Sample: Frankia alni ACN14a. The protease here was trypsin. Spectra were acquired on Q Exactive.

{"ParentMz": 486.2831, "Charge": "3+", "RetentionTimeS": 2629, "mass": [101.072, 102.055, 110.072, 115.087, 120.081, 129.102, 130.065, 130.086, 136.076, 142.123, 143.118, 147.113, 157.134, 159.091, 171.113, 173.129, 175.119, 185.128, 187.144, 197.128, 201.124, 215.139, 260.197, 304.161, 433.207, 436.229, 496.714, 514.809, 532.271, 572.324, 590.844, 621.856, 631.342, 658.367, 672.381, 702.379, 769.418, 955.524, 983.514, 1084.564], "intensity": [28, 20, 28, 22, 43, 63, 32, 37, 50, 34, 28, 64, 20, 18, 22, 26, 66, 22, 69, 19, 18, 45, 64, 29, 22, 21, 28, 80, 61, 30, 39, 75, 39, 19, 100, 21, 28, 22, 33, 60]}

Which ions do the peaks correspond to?
102.055: imm(E), 129.102: y1-H2O, 130.086: y1-NH3, 147.113: y1, 187.144: a2, 197.128: b2-H2O, 215.139: b2, 260.197: y2, 514.809: y9++, 572.324: y10++, 621.856: y11++, 672.381: y12++, 955.524: b9

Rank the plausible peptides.
1. ITVDARGEILELK [0.99]

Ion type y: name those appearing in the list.
y1, y2, y9, y10, y11 and y12.

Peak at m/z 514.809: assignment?
The ion y9++ accounts for m/z 514.809: the last 9 residues (ARGEILELK), charge 2+.

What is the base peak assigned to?
The signal at m/z 672.381 corresponds to y12++, namely the last 12 residues (TVDARGEILELK), charge 2+.

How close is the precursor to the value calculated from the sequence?
Taking 486.2838 as the calculated m/z, the error equals -1.5 ppm.